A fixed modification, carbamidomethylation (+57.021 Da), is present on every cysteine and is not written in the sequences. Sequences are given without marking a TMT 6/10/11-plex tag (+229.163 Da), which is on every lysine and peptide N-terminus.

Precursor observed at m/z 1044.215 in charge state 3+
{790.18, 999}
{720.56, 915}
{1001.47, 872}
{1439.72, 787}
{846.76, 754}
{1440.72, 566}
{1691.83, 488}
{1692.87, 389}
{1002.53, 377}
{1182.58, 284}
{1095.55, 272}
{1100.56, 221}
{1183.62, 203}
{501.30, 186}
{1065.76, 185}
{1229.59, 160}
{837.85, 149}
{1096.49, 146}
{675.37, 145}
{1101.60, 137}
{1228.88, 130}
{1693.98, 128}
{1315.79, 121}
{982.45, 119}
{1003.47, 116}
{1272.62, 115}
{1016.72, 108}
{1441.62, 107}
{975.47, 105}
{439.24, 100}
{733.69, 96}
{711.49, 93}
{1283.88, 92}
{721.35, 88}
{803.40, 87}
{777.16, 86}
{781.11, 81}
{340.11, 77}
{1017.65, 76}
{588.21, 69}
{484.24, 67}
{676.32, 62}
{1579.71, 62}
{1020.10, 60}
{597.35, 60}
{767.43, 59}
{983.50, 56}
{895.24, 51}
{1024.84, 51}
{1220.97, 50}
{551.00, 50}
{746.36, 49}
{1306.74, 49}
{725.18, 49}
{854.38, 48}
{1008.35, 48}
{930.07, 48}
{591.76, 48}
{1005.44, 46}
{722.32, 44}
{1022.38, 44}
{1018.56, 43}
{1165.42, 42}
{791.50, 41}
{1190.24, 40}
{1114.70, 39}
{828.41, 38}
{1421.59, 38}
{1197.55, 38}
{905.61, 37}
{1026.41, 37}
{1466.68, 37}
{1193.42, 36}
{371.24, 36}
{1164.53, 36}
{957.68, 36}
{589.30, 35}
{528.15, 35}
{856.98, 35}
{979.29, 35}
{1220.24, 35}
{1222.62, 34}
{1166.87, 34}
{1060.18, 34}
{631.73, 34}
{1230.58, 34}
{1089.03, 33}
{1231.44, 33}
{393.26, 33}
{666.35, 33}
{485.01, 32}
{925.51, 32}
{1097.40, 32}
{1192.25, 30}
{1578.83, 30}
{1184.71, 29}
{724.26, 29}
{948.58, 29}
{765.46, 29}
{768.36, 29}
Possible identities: {"YSWTSQLSPADLIPLEVPTGASSPTQR": "very strong, 99%"}
Modified residues: only the fixed ones | Bonds covered: 17 of 26 | Protein's organism: Homo sapiens
Fragment annotation: b1 at 393.26 | y4-NH3 at 484.24 | y4 at 501.30 | y5 at 588.21 | y5 isotope at 589.30 | b3 at 666.35 | y6 at 675.37 | y6 isotope at 676.32 | y14-H2O(2+) at 711.49 | y14(2+) at 720.56 | y7 at 746.36 | b4 at 767.43 | b4 isotope at 768.36 | y15(2+) at 777.16 | y8 at 803.40 | b13(2+) at 846.76 | b5 at 854.38 | y19(2+) at 975.47 | b6 at 982.45 | y10 at 1001.47 | y10 isotope at 1002.53 | b17(2+) at 1065.76 | b7 at 1095.55 | b7 isotope at 1096.49 | y11 at 1100.56 | y11 isotope at 1101.60 | b8 or y23(2+) at 1182.58 | b21(2+) at 1228.88 | y12 at 1229.59 | y12 isotope at 1230.58 | b22(2+) at 1272.62 | b23(2+) at 1315.79 | y14 at 1439.72 | y14 isotope at 1440.72 | b12 at 1578.83 | b13 at 1691.83 | b13 isotope at 1692.87

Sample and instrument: Sample species: Homo sapiens. Conditions of this sample: fraction: 18. Proteins were subjected to digestion with trypsin. Setup: Orbitrap Fusion Lumos, CID. Fragment tolerance: 0.5 m/z.